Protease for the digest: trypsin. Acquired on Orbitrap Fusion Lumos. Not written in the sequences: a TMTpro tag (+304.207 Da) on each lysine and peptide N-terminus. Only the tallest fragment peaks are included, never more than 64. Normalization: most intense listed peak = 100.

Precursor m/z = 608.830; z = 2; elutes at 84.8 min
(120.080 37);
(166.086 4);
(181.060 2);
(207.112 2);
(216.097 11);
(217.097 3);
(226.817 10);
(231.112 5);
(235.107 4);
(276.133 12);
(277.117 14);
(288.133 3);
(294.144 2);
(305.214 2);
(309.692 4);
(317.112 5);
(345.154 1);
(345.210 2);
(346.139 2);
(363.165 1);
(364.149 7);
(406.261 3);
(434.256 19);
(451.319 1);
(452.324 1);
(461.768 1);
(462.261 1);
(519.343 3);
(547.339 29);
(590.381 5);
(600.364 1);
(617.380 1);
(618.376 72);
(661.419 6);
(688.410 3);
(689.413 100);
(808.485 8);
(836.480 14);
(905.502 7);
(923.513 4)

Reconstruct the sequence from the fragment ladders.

In neutral form, the 2+ precursor at m/z 608.830 has a mass of 1215.645 Da.

b series, N-terminal end first, starting from the mass of a proton (1.007):
b1 434.256: +433.249 = E with the terminal +304.21
b2 547.339: +113.083 = L/I
b3 618.376: +71.037 = A
b4 689.413: +71.037 = A
b5 836.480: +147.067 = F
b6 923.513: +87.033 = S
Gap from the last b ion to MH+ - H2O: 275.13 = a gap that may be F + Q (this step gives no order)

These singly charged ions give only part of the sequence: ELAAFS<275.13>. L = Leu or Ile.

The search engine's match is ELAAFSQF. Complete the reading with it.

QF accounts for the 275.13 gap (calc. 275.127).
Calculated mass 1215.646 Da; observed 1215.645 Da.

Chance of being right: 0.99
Peaks accounted for: 689.41 is b4; 618.38 is b3; 120.08 is imm F; 547.34 is b2; 434.26 is b1; 277.12 is y2-NH3; 836.48 is b5; 276.13 is y2-H2O; 216.10 is internal-SQ; 808.49 is a5; 905.50 is b6-H2O; 364.15 is y3-NH3; 661.42 is a4; 590.38 is a3; 166.09 is y1; 923.51 is b6; 235.11 is internal-FS; 217.10 is internal-FS-H2O; 519.34 is a2; 406.26 is a1; 294.14 is y2; 305.21 is intact tag; 207.11 is internal-FS-CO; 600.36 is b3-H2O; 363.17 is y3-H2O